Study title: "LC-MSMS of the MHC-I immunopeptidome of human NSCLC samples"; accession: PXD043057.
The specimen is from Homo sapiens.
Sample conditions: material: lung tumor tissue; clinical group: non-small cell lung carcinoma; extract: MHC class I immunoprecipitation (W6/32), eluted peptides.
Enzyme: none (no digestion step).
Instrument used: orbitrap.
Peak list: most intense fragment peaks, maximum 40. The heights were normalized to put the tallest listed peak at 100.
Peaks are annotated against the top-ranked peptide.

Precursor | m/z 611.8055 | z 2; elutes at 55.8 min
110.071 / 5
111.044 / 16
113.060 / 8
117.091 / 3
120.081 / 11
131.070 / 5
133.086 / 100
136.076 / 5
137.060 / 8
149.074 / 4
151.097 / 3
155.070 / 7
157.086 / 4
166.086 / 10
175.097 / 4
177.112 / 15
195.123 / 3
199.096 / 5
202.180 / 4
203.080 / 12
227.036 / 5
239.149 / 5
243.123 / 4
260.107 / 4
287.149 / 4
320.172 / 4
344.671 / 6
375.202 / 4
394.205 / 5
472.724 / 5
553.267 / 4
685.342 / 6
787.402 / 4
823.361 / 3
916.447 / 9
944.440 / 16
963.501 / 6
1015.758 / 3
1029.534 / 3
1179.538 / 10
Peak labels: 944.440 [b7], 120.081 [imm F], 166.086 [y1], 916.447 [a7], 963.501 [y7], 110.071 [imm H], 472.724 [b7²⁺], 136.076 [imm Y], 553.267 [b4], 260.107 [b2]
First choice: MQHRYVELF - 98%
Molecular formula: C56H83N15O14S
Monoisotopic mass: 1221.5965 Da
Mass error: -0.0 ppm
Share of listed intensity explained: 22%
Backbone bonds with an ion: 4 of 8
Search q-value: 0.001
Stretches of unproven order: M1-Q2, H3-R4, Y5-E7